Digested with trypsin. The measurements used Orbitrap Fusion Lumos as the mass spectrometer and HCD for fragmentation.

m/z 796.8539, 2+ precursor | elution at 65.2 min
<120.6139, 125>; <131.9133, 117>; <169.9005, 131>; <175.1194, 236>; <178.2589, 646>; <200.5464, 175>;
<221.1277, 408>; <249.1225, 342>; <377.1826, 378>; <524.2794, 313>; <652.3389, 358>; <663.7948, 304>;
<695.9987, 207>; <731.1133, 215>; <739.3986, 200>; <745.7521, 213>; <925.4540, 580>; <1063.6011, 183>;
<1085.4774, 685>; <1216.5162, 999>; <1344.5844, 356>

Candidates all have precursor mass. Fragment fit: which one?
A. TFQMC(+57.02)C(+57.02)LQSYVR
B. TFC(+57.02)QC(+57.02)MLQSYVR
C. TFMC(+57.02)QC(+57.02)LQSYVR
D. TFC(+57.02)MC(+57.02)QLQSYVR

The peptide is TFQMC(+57.02)C(+57.02)LQSYVR (A).

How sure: 0.99
Matched peaks:
mz,ion
175.1194,y1
221.1277,a2
249.1225,b2
377.1826,b3
524.2794,y4
652.3389,y5
663.7948,y10-H2O²⁺
925.4540,y7
1085.4774,y8
1216.5162,y9
1344.5844,y10